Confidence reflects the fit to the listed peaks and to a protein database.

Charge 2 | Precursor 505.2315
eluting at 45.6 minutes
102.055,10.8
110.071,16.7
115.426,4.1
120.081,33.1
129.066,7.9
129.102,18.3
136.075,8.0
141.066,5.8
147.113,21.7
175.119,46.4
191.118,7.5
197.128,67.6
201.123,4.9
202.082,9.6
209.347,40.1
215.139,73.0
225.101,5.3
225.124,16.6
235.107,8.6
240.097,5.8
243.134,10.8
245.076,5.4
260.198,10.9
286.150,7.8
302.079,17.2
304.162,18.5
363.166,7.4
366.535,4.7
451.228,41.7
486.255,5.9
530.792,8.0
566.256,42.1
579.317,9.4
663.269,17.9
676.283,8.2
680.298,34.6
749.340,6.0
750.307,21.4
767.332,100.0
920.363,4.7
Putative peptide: ELSNDFER
Conf.: 0.99
PTMs: none; Theoretical neutral mass: 1008.4512 Da; Error: -2.8 ppm; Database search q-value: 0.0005; Taxon: Arabidopsis thaliana; Precursor neutral mass: 1008.448 Da
Peak labels:
mz,ion
175.119,y1
304.162,y2
451.228,y3
566.256,y4
680.298,y5
767.332,y6
243.134,b2
286.150,y2-H2O
663.269,y5-NH3
750.307,y6-NH3
225.124,b2-H2O
102.055,a1
215.139,a2
201.123,internal LS
202.082,internal SN
120.081,immonium F

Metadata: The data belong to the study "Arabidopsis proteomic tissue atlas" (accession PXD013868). Sample species: Arabidopsis thaliana. Conditions of this sample: strain: Columbia-0; genotype: wild type. Protease for the digest: trypsin. These are HCD spectra acquired on Q Exactive HF.